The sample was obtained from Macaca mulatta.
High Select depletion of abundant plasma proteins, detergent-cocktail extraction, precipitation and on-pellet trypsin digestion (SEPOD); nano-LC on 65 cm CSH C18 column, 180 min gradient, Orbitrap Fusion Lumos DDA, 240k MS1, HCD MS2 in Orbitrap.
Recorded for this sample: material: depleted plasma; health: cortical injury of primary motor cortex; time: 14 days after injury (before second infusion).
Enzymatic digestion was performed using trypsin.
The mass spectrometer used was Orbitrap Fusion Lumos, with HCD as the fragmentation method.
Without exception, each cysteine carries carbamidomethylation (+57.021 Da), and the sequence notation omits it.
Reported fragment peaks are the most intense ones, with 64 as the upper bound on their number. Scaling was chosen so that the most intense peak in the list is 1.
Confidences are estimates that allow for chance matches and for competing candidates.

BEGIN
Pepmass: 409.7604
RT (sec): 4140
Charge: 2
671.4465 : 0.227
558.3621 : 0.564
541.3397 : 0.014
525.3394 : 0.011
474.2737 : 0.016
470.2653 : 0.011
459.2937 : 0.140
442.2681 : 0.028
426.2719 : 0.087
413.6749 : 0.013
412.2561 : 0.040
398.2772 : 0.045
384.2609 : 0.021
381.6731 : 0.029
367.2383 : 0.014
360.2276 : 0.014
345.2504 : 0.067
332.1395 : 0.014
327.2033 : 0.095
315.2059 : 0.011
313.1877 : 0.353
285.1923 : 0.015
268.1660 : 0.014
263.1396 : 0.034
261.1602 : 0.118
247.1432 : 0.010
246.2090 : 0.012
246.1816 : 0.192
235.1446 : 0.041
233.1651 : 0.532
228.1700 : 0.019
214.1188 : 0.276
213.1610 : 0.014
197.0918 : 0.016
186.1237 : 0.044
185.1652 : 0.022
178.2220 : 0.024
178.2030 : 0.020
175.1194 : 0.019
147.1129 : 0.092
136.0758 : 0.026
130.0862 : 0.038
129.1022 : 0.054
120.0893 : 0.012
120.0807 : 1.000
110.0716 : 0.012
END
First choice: FLVNVVK (99%)
Modified residues: none | Chemical formula: C40H67N9O9 | Calculated mass: 817.5062 Da | Precursor mass error: +0.1 ppm | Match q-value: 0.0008
Fragment matches: 120.0807 immonium F; 129.1022 y1-H2O; 130.0862 y1-NH3; 147.1129 y1; 185.1652 internal LV-CO; 186.1237 internal VN-CO; 213.1610 internal LV; 214.1188 internal VN; 228.1700 y2-H2O; 233.1651 a2; 246.1816 y2; 261.1602 b2; 313.1877 internal VNV; 327.2033 internal LVN; 345.2504 y3; 360.2276 b3; 412.2561 internal VNVV; 426.2719 internal LVNV; 442.2681 y4-NH3; 459.2937 y4; 474.2737 b4; 541.3397 y5-NH3; 558.3621 y5; 671.4465 y6